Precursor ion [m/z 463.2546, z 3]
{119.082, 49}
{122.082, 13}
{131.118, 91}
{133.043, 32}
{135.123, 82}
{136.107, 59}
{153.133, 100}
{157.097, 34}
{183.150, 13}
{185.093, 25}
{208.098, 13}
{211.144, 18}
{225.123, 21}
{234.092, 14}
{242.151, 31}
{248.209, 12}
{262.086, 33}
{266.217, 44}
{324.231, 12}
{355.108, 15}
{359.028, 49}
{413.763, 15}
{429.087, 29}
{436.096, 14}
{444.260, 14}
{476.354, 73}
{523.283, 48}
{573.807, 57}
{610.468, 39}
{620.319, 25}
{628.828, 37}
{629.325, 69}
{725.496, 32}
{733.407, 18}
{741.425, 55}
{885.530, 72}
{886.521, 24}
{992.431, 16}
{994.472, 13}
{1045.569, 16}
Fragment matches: 133.04 imm C(cam), 135.12 y1-H2O, 136.11 y1-NH3, 153.13 y1, 183.15 internal PL-CO, 211.14 internal PL, 225.12 b2-NH3, 234.09 internal TC(cam)-CO, 242.15 b2, 248.21 y2-H2O, 262.09 internal TC(cam), 266.22 y2, 324.23 internal PLL, 436.10 internal C(cam)C(cam)D, 476.35 y4, 523.28 y8²⁺, 573.81 y9²⁺, 610.47 y5, 628.83 y10-H2O²⁺, 629.33 y10-NH3²⁺, 725.50 y6, 885.53 y7, 992.43 b8-NH3, 1045.57 y8
Best hit: LQTC(cam)C(cam)DK(+6)PLLK(+6) (prob. 99%)
Modified residues: carbamidomethylation on C4, carbamidomethylation on C5, a heavy SILAC label on K7 and a heavy SILAC label on K11 | Chemical formula: C46[13C]12H102N16O18S2 | Protein match: Albumin (Alb, P07724) | Position in protein: 299-309 | Observed mass: 1386.742 Da | Residues the ladder does not order: L1-Q2, P8-L9

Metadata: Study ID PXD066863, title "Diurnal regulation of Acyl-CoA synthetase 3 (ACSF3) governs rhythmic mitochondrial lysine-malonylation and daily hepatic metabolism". Biological source: Mus musculus. Recorded for this sample: material: liver; genotype: Acsf3 knockdown (sh-Acsf3); time: 21 hour; extract: anti-malonyl-lysine antibody enrichment; spike-in: heavy SILAC liver reference mix. The digesting enzyme was trypsin. Recorded with HCD fragmentation (instrument: Orbitrap Exploris 480).